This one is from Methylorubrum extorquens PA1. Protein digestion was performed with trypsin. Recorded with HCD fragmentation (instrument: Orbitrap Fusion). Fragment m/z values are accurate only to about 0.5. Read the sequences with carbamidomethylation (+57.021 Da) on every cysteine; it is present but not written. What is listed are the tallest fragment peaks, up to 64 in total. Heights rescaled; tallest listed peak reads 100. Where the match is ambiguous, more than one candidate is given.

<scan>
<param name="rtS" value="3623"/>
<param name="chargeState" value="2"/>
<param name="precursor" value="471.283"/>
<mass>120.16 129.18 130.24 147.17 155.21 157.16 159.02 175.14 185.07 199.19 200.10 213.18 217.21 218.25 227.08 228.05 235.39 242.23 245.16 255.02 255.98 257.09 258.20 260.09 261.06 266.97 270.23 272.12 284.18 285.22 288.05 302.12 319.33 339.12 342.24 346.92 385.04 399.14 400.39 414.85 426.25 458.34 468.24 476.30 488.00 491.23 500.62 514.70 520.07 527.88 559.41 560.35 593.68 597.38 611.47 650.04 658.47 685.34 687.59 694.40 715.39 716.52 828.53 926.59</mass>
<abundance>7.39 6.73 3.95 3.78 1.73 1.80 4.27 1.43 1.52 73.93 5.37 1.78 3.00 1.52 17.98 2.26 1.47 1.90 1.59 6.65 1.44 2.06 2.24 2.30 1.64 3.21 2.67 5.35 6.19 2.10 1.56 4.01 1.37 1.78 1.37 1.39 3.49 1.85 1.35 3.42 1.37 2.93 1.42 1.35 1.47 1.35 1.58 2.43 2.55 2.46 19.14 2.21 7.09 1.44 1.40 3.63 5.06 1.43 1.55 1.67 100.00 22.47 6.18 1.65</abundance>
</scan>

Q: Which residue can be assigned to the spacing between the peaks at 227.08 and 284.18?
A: The spacing of 57.10 matches glycine (G), whose residue mass is 57.02.

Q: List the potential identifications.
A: IIGVTWPR, 99%

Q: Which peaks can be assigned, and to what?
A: 272.12 -> y2; 458.34 -> y3; 559.41 -> y4; 658.47 -> y5; 715.39 -> y6; 828.53 -> y7; 414.85 -> y7^2+; 227.08 -> b2; 284.18 -> b3; 199.19 -> a2; 159.02 -> immonium W; 560.35 -> y4 isotope; 716.52 -> y6 isotope

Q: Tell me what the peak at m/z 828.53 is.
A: m/z 828.53 is assigned as y7, that is, the last 7 residues (IGVTWPR), charge 1+.

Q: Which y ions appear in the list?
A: y2, y3, y4, y5, y6 and y7.

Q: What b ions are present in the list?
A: b2 and b3.

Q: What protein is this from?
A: Response regulator (BK022_16860, A0A1S1P3W7), residues 78 to 85.